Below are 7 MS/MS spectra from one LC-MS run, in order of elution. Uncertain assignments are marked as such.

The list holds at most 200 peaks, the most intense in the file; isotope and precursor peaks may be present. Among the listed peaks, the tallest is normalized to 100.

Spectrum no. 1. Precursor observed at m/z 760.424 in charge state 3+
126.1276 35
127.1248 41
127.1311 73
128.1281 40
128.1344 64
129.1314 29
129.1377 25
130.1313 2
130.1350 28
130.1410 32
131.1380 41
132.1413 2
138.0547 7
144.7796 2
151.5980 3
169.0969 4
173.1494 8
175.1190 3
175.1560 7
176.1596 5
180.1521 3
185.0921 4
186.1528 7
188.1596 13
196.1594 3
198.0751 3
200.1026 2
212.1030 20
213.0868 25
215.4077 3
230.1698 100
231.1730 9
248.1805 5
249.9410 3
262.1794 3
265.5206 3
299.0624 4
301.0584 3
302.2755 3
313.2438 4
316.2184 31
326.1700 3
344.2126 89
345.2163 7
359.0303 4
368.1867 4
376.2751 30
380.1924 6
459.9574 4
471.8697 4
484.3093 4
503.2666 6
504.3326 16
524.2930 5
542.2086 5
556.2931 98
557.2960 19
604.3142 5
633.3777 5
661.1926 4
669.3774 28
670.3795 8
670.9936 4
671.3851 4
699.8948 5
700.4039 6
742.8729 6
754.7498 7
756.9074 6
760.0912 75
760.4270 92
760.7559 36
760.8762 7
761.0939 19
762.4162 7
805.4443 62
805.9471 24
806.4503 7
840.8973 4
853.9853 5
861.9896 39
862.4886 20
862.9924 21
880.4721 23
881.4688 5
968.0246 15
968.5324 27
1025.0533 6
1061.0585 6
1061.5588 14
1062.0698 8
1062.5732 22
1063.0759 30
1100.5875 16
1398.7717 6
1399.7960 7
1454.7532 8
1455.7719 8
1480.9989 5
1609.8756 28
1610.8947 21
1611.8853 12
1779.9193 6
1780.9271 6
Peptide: [TMT6plex]-NPDIPNPALAQREEQK[TMT6plex] as its M+1 isotope
Confidence in the match: 0.99
Could also be: none
Fragment ions:
126.1276  reporter
127.1248  reporter
127.1311  reporter
128.1281  reporter
128.1344  reporter
129.1314  reporter
129.1377  reporter
130.1313  reporter
130.1350  reporter
130.1410  reporter
131.1380  reporter
132.1413  reporter+i
169.0969  internal-PA
185.0921  internal-PD-28
200.1026  internal-AQ
212.1030  internal-PN
213.0868  internal-PD
230.1698  whole tag
231.1730  whole tag+i
316.2184  a1
326.1700  internal-PDI
344.2126  b1
345.2163  b1+i
376.2751  y1
380.1924  internal-PNPA
504.3326  y2
556.2931  b3
557.2960  b3+i
633.3777  y3
669.3774  b4
670.3795  b4+i
671.3851  b4+2i
699.8948  y10^2
756.9074  y11^2
760.0912  precursor^3
760.4270  precursor^3+i
760.7559  precursor^3+2i
761.0939  precursor^3+3i
762.4162  y4
805.4443  y12^2
805.9471  y12^2+i
806.4503  y12^2+2i
861.9896  y13^2
862.4886  y13^2+i
862.9924  y13^2+2i
880.4721  b6
881.4688  b6+i
968.0246  y15^2
968.5324  y15^2+i
1100.5875  y7-17
1398.7717  y10
1609.8756  y12

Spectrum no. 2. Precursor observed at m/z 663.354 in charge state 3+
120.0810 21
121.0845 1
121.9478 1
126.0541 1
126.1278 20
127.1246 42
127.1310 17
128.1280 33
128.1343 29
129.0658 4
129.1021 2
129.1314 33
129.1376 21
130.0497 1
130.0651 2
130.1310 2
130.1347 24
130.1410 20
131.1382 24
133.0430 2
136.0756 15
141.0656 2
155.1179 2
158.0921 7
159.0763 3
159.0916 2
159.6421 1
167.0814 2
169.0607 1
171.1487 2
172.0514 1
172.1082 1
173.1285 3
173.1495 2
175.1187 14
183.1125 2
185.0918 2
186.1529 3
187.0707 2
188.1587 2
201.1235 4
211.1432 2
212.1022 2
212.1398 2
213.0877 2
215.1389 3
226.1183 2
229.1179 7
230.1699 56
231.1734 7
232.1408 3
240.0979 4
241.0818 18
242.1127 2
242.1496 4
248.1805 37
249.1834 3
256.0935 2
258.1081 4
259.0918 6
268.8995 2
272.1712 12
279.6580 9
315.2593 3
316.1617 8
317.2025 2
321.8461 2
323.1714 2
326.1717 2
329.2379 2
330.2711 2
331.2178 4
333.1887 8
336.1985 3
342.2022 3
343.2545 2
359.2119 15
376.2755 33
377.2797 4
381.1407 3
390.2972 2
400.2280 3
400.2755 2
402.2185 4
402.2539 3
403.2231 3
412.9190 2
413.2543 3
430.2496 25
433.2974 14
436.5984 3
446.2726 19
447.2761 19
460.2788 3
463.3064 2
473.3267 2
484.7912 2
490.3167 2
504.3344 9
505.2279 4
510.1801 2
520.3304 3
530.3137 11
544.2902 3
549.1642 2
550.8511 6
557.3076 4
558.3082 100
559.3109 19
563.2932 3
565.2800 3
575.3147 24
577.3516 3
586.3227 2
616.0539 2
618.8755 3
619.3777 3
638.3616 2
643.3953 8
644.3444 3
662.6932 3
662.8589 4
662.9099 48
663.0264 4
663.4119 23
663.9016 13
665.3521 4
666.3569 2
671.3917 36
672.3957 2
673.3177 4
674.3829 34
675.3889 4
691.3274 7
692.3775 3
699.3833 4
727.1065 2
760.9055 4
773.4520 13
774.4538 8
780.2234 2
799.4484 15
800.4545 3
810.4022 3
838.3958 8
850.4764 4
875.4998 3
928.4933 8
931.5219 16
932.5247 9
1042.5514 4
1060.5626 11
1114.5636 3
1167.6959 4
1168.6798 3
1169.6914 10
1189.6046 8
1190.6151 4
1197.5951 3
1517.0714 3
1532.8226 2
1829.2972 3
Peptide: [TMT6plex]-EAQIQEEGTVVELTGR
Confidence in the match: 0.99
Could also be: none
Fragment ions:
126.1278  reporter
127.1246  reporter
127.1310  reporter
128.1280  reporter
128.1343  reporter
129.1314  reporter
129.1376  reporter
130.1310  reporter
130.1347  reporter
130.1410  reporter
131.1382  reporter
141.0656  internal-GT-18
158.0921  y1-17
159.0763  internal-GT
169.0607  internal-EG-18
173.1285  internal-TV-28
175.1187  y1
183.1125  internal-TV-18
187.0707  internal-EG
201.1235  internal-TV
215.1389  internal-LT
229.1179  internal-VE
230.1699  whole tag
231.1734  whole tag+i
232.1408  y2
240.0979  internal-QE-18
241.0818  internal-EE-18
242.1496  internal-QI
258.1081  internal-QE
259.0918  internal-EE
316.1617  y3-17
331.2178  a1
333.1887  y3
342.2022  internal-VEL
359.2119  b1
402.2539  a2
430.2496  b2
446.2726  y4
530.3137  a3
557.3076  y5-18
558.3082  b3
559.3109  b3+i
575.3147  y5
643.3953  a4
671.3917  b4
672.3957  b4+i
674.3829  y6
675.3889  y6+i
773.4520  y7
774.4538  y7+i
799.4484  b5
800.4545  b5+i
928.4933  b6
931.5219  y9
932.5247  y9+i
1042.5514  y10-18
1060.5626  y10
1114.5636  b8
1189.6046  y11
1190.6151  y11+i
1197.5951  b9-18

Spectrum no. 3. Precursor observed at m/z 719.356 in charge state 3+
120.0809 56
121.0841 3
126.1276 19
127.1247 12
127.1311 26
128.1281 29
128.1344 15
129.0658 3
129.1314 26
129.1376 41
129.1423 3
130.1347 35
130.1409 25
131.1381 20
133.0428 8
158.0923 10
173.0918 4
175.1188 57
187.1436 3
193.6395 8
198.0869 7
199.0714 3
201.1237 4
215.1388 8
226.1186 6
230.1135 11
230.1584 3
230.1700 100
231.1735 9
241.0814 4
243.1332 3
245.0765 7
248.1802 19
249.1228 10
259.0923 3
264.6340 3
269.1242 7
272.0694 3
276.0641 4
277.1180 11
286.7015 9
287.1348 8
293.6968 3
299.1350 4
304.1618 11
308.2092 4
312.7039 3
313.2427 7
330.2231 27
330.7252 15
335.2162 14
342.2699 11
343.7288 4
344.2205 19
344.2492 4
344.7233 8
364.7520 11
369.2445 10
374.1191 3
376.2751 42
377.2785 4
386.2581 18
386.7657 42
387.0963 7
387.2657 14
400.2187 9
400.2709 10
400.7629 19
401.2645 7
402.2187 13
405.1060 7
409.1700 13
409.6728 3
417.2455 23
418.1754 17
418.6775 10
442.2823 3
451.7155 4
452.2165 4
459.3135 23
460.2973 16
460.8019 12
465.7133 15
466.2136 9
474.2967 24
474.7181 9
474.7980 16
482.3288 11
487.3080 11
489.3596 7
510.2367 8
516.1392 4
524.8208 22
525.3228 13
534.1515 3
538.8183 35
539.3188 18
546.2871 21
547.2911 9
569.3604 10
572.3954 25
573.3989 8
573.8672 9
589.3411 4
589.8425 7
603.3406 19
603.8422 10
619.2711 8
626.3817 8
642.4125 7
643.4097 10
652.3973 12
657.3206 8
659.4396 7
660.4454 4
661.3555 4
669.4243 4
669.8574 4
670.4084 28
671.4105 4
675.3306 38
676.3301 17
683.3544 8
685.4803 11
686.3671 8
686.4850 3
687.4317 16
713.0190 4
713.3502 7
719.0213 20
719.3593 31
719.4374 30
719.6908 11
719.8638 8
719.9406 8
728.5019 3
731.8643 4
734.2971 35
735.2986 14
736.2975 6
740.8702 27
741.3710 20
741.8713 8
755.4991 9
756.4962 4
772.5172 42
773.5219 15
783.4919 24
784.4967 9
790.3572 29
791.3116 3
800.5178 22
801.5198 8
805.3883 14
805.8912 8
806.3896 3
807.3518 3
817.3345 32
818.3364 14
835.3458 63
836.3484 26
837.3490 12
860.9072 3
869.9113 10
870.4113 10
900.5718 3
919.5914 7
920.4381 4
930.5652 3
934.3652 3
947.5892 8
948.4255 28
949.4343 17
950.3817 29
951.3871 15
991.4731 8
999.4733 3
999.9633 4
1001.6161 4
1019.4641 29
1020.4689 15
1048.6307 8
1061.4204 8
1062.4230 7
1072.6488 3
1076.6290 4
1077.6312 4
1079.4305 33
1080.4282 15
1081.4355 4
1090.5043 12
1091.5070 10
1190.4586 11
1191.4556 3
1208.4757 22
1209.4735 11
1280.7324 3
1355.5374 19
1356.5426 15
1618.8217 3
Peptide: [TMT6plex]-RLSTIFEEC[Carbamidomethyl]DEELER as its M+1 isotope
Confidence in the match: 0.99
Could also be: none
Fragment ions:
120.0809  imm. F
121.0841  imm. F+i
126.1276  reporter
127.1247  reporter
127.1311  reporter
128.1281  reporter
128.1344  reporter
129.1314  reporter
129.1376  reporter
129.1423  reporter
130.1347  reporter
130.1409  reporter
131.1381  reporter
133.0428  imm. C(cam)
158.0923  y1-17
175.1188  y1
187.1436  internal-TI-28
193.6395  b1^2
201.1237  internal-LS
215.1388  internal-TI
230.1700  whole tag
231.1735  whole tag+i
241.0814  internal-EE-18
243.1332  internal-EL
245.0765  internal-DE
249.1228  internal-FE-28
259.0923  internal-EE
276.0641  internal-C[Carbamidomethyl]D
277.1180  internal-FE
287.1348  y2-17
293.6968  b3^2
304.1618  y2
335.2162  b4-18^2
344.2205  b4^2
344.7233  b4^2+i
374.1191  internal-DEE
387.0963  internal-EC[Carbamidomethyl]D-18
400.2187  y3-17
400.7629  b5^2
401.2645  b5^2+i
405.1060  internal-EC[Carbamidomethyl]D
417.2455  y3
474.2967  b6^2
474.7980  b6^2+i
482.3288  b2-17
534.1515  internal-EEC[Carbamidomethyl]D
538.8183  b7^2
539.3188  b7^2+i
546.2871  y4
547.2911  y4+i
569.3604  b3-17
603.3406  b8^2
603.8422  b8^2+i
657.3206  y5-18
659.4396  a4
660.4454  a4+i
669.4243  b4-18
670.4084  b4-17
671.4105  b4-17+i
675.3306  y5
676.3301  y5+i
683.3544  b9^2
687.4317  b4
713.0190  precursor-18^3
713.3502  precursor-17^3
719.0213  precursor^3
719.3593  precursor^3+i
719.6908  precursor^3+2i
731.8643  b10-18^2
740.8702  b10^2
741.3710  b10^2+i
741.8713  b10^2+2i
783.4919  b5-17
784.4967  b5-17+i
790.3572  y6
800.5178  b5
801.5198  b5+i
805.3883  b11^2
805.8912  b11^2+i
806.3896  b11^2+2i
860.9072  b12-18^2
869.9113  b12^2
870.4113  b12^2+i
919.5914  a6
930.5652  b6-17
947.5892  b6
950.3817  y7
951.3871  y7+i
1048.6307  a7
1061.4204  y8-18
1062.4230  y8-18+i
1076.6290  b7
1077.6312  b7+i
1079.4305  y8
1080.4282  y8+i
1081.4355  y8+2i
1190.4586  y9-18
1191.4556  y9-18+i
1208.4757  y9
1209.4735  y9+i
1355.5374  y10
1356.5426  y10+i

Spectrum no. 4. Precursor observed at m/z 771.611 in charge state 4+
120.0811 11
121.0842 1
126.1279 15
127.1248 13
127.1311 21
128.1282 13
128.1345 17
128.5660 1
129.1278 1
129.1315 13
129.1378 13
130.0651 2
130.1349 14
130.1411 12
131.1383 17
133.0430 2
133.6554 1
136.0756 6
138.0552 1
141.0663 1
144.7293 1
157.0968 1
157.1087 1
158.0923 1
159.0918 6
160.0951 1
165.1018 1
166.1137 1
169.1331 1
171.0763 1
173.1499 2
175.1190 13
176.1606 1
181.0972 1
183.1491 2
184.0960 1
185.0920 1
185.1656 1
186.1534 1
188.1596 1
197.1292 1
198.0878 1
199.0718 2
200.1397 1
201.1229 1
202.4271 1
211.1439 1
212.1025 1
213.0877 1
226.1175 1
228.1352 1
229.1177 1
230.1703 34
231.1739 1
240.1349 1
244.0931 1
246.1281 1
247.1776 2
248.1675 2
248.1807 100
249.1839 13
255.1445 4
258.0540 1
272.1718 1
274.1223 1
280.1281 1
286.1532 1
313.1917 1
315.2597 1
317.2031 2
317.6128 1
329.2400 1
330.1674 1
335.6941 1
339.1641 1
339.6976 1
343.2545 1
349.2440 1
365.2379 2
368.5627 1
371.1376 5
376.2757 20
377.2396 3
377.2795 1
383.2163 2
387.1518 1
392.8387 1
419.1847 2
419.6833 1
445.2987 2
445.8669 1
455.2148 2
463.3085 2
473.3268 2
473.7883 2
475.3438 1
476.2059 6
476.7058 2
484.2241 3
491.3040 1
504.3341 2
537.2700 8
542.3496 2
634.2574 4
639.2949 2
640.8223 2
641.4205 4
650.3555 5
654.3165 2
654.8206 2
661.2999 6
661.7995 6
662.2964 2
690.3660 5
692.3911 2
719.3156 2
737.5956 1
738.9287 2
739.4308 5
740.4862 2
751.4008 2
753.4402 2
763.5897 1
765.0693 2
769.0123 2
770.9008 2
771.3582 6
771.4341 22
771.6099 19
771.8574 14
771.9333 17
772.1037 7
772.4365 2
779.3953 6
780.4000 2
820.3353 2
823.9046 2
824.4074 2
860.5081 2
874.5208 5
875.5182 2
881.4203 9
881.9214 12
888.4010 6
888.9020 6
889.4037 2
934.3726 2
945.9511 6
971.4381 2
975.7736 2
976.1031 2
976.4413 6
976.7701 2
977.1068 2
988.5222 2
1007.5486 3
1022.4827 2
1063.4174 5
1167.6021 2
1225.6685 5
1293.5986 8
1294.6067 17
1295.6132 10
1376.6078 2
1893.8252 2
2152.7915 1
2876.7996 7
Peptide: [TMT6plex]-FC[Carbamidomethyl]LEENERPLEDQLENWC[Carbamidomethyl]C[Carbamidomethyl]RR as its M+1 isotope
Confidence in the match: 0.99
Could also be: none
Fragment ions:
120.0811  imm. F
121.0842  imm. F+i
126.1279  reporter
127.1248  reporter
127.1311  reporter
128.1282  reporter
128.1345  reporter
129.1278  reporter
129.1315  reporter
129.1378  reporter
130.1349  reporter
130.1411  reporter
131.1383  reporter
133.0430  imm. C(cam)
157.1087  y1-18
158.0923  y1-17
159.0918  imm. W
160.0951  imm. W+i
166.1137  y2^2
175.1190  y1
230.1703  whole tag
231.1739  whole tag+i
246.1281  y3^2
349.2440  a1
377.2396  b1
419.1847  y5^2
419.6833  y5^2+i
455.2148  internal-PLED
476.2059  y6^2
476.7058  y6^2+i
537.2700  b2
634.2574  y4-17
650.3555  b3
654.3165  b8^2
654.8206  b8^2+i
661.2999  y9^2
661.7995  y9^2+i
662.2964  y9^2+2i
751.4008  a4
771.3582  precursor^4
771.6099  precursor^4+i
771.8574  precursor^4+2i
772.1037  precursor^4+3i
779.3953  b4
780.4000  b4+i
820.3353  y5-17
823.9046  b11^2
824.4074  b11^2+i
881.4203  b12^2
881.9214  b12^2+i
888.4010  y13^2
888.9020  y13^2+i
889.4037  y13^2+2i
934.3726  y6-17
1022.4827  b6
1063.4174  y7-17
1376.6078  b19^2

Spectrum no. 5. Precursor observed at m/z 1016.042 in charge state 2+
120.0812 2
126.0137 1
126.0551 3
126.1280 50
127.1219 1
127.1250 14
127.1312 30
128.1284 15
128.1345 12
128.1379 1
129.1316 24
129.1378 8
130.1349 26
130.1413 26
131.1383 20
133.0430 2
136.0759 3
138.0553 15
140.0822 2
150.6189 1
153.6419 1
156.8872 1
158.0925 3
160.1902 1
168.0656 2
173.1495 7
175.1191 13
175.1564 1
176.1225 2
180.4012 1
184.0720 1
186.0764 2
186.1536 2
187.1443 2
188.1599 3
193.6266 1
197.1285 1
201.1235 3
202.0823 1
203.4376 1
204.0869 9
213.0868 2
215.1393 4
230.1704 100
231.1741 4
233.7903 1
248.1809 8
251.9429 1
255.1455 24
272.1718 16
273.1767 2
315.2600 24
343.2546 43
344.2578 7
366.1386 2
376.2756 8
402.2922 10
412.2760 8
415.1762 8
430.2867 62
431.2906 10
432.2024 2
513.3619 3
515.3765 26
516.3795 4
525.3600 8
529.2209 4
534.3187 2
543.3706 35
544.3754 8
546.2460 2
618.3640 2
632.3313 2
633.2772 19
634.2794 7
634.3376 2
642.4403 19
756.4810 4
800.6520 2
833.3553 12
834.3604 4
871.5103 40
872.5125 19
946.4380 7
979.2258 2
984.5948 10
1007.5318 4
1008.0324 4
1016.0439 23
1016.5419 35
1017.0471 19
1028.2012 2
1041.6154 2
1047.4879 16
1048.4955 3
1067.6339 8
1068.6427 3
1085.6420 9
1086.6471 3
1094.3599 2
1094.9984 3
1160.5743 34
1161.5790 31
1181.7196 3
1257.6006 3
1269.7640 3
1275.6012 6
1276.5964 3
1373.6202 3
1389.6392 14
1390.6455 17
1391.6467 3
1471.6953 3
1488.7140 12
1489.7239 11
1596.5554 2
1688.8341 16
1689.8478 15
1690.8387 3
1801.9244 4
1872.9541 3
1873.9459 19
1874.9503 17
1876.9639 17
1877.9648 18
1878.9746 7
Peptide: [TMT6plex]-LSIVNDLTIAESNC[Carbamidomethyl]PR
Confidence in the match: 0.99
Could also be: none
Fragment ions:
126.1280  reporter
127.1219  reporter
127.1250  reporter
127.1312  reporter
128.1284  reporter
128.1345  reporter
128.1379  reporter
129.1316  reporter
129.1378  reporter
130.1349  reporter
130.1413  reporter
131.1383  reporter
133.0430  imm. C(cam)
158.0925  y1-17
175.1191  y1
176.1225  y1+i
184.0720  internal-SN-18
187.1443  internal-LT-28
197.1285  internal-LT-18
201.1235  internal-SI
202.0823  internal-SN
215.1393  internal-LT
230.1704  whole tag
231.1741  whole tag+i
255.1455  y2-17
272.1718  y2
273.1767  y2+i
315.2600  a1
343.2546  b1
344.2578  b1+i
402.2922  a2
412.2760  b2-18
415.1762  y3-17
430.2867  b2
431.2906  b2+i
432.2024  y3
515.3765  a3
516.3795  a3+i
525.3600  b3-18
529.2209  y4-17
543.3706  b3
544.3754  b3+i
546.2460  y4
633.2772  y5
634.2794  y5+i
642.4403  b4
756.4810  b5
833.3553  y7
834.3604  y7+i
871.5103  b6
872.5125  b6+i
946.4380  y8
984.5948  b7
1007.5318  precursor-17^2
1008.0324  precursor-17^2+i
1016.0439  precursor^2
1016.5419  precursor^2+i
1017.0471  precursor^2+2i
1047.4879  y9
1048.4955  y9+i
1067.6339  b8-18
1068.6427  b8-18+i
1085.6420  b8
1086.6471  b8+i
1160.5743  y10
1161.5790  y10+i
1257.6006  y11-18
1269.7640  b10
1275.6012  y11
1276.5964  y11+i
1389.6392  y12
1390.6455  y12+i
1391.6467  y12+2i
1471.6953  y13-17
1488.7140  y13
1489.7239  y13+i
1688.8341  y15
1689.8478  y15+i
1690.8387  y15+2i

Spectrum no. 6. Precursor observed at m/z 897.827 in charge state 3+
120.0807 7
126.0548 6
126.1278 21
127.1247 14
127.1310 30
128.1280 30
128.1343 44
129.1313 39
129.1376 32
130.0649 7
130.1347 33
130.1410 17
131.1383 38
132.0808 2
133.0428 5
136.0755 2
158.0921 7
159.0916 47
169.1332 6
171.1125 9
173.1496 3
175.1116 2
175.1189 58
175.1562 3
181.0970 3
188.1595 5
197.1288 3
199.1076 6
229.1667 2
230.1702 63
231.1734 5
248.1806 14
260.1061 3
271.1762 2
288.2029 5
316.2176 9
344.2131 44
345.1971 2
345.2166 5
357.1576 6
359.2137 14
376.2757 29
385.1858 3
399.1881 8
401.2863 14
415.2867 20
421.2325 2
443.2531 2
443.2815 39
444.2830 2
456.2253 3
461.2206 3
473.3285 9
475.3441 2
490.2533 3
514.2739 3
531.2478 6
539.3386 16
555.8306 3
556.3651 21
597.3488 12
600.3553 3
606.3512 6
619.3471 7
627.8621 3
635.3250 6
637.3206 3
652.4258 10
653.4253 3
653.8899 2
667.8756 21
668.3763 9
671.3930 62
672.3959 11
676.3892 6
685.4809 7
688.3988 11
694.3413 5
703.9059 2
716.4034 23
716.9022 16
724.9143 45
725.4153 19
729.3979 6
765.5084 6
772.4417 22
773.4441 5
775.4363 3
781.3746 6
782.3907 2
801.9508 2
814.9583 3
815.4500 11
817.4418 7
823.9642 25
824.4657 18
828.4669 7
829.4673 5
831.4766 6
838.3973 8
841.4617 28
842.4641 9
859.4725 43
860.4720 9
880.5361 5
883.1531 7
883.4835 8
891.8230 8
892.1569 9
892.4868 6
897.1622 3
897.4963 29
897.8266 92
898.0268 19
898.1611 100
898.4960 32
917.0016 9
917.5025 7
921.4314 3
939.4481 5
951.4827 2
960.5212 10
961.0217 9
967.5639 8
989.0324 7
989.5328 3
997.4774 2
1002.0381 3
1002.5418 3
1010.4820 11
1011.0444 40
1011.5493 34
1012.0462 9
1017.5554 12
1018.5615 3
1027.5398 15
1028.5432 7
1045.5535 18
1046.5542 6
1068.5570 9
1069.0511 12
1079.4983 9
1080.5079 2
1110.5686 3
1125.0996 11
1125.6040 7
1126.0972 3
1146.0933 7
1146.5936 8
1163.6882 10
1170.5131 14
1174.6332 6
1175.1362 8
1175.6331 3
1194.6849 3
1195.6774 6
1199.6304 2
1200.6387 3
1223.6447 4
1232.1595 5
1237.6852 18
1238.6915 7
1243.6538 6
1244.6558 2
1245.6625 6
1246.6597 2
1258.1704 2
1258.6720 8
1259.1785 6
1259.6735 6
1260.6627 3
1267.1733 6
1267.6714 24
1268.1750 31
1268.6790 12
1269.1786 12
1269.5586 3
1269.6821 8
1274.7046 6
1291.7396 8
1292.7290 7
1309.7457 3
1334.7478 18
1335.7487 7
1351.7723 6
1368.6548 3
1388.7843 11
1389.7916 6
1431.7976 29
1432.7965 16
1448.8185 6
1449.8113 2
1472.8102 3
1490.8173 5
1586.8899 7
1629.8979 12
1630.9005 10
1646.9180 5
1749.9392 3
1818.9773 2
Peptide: [TMT6plex]-NVLDTSWPTPPPALREASELLR
Confidence in the match: 0.99
Could also be: none
Fragment ions:
126.1278  reporter
127.1247  reporter
127.1310  reporter
128.1280  reporter
128.1343  reporter
129.1313  reporter
129.1376  reporter
130.1347  reporter
130.1410  reporter
131.1383  reporter
158.0921  y1-17
159.0916  imm. W
171.1125  internal-PT-28
175.1189  y1
181.0970  internal-PT-18
199.1076  internal-PT
230.1702  whole tag
231.1734  whole tag+i
271.1762  y2-17
288.2029  y2
316.2176  a1
344.2131  b1
345.2166  b1+i
385.1858  internal-WPT
401.2863  y3
415.2867  a2
443.2531  internal-SELL
443.2815  b2
444.2830  b2+i
539.3386  b3-17
556.3651  b3
619.3471  y11-17^2
627.8621  y11^2
667.8756  y12-17^2
668.3763  y12-17^2+i
671.3930  b4
672.3959  b4+i
676.3892  y12^2
688.3988  y6
716.4034  y13-17^2
716.9022  y13-17^2+i
724.9143  y13^2
725.4153  y13^2+i
772.4417  b5
773.4441  b5+i
775.4363  y14^2
814.9583  y15-18^2
815.4500  y15-17^2
817.4418  y7
823.9642  y15^2
824.4657  y15^2+i
831.4766  a6
841.4617  b6-18
842.4641  b6-18+i
859.4725  b6
860.4720  b6+i
891.8230  precursor-18^3
892.1569  precursor-18^3+i
892.4868  precursor-18^3+2i
897.8266  precursor^3
898.1611  precursor^3+i
898.4960  precursor^3+2i
917.0016  y16^2
917.5025  y16^2+i
960.5212  y17^2
961.0217  y17^2+i
1002.0381  y18-18^2
1002.5418  y18-18^2+i
1011.0444  y18^2
1011.5493  y18^2+i
1012.0462  y18^2+2i
1017.5554  a7
1018.5615  a7+i
1027.5398  b7-18
1028.5432  b7-18+i
1045.5535  b7
1046.5542  b7+i
1068.5570  y19^2
1069.0511  y19^2+i
1125.0996  y20^2
1125.6040  y20^2+i
1126.0972  y20^2+2i
1146.0933  b19^2
1146.5936  b19^2+i
1174.6332  y21^2
1175.1362  y21^2+i
1175.6331  y21^2+2i
1237.6852  y11-17
1238.6915  y11-17+i
1243.6538  b9
1244.6558  b9+i
1334.7478  y12-17
1335.7487  y12-17+i
1351.7723  y12
1431.7976  y13-17
1432.7965  y13-17+i
1448.8185  y13
1449.8113  y13+i
1629.8979  y15-17
1630.9005  y15-17+i
1646.9180  y15

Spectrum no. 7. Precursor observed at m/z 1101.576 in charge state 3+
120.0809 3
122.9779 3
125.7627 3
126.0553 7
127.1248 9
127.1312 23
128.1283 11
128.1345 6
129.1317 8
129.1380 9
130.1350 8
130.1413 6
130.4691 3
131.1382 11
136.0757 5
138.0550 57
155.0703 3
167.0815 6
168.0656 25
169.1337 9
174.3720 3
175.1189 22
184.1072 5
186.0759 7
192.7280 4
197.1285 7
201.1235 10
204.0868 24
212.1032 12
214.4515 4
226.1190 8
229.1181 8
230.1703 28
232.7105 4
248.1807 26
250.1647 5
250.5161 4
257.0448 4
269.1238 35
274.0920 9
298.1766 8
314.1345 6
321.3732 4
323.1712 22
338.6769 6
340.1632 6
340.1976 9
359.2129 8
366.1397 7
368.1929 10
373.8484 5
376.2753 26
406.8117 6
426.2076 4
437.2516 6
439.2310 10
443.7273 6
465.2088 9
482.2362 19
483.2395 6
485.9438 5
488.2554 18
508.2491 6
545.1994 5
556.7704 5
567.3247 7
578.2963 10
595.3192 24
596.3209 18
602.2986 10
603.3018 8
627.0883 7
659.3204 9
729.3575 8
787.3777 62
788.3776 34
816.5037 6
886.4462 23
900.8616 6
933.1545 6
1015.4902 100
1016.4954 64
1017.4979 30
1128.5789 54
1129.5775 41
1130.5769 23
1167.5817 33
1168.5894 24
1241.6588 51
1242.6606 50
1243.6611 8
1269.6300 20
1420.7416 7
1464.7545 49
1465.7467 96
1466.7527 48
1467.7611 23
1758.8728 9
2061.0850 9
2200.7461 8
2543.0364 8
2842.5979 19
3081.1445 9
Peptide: [TMT6plex]-EEGGGQVELIPNGVNIPVTPQNVYEYVR as its M+3 isotope
Confidence in the match: 0.70
Could also be: [TMT6plex]-EEGGGQVELIPN[Deamidated]GVNIPVTPQNVYEYVR as its M+2 isotope 0.20; [TMT6plex]-EEGGGQVELIPNGVN[Deamidated]IPVTPQNVYEYVR as its M+2 isotope 0.05
Either deamidation, or the instrument picked a heavier isotope.
Fragment ions (first sequence):
127.1248  reporter
127.1312  reporter
128.1283  reporter
128.1345  reporter
129.1317  reporter
129.1380  reporter
130.1350  reporter
130.1413  reporter
131.1382  reporter
136.0757  imm. Y
175.1189  y1
230.1703  whole tag
269.1238  internal-PNG
298.1766  internal-PVT
340.1632  internal-PQN
359.2129  b1
368.1929  internal-PNGV
437.2516  y3
439.2310  internal-PQNV
482.2362  internal-PNGVN
483.2395  internal-PNGVN+i
488.2554  b2
595.3192  internal-PNGVNI
596.3209  internal-PNGVNI+i
602.2986  b4
603.3018  b4+i
659.3204  b5
729.3575  y5
787.3777  b6
788.3776  b6+i
886.4462  b7
1015.4902  b8
1016.4954  b8+i
1017.4979  b8+2i
1128.5789  b9
1129.5775  b9+i
1130.5769  b9+2i
1167.5817  y9
1168.5894  y9+i
1241.6588  b10
1242.6606  b10+i
1243.6611  b10+2i
1464.7545  y12
1465.7467  y12+i
1466.7527  y12+2i
1467.7611  y12+3i

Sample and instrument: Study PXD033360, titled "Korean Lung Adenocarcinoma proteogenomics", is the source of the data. Source organism: Homo sapiens. Conditions of this sample: material: lung tissue; clinical group: never-smoker lung adenocarcinoma without EGFR or ALK alteration; extract: tryptic peptides, high-pH reversed-phase fraction, global proteome; fraction: 6. Proteins were proteolysed with trypsin. Fragmentation was carried out by HCD, with Q Exactive as the instrument.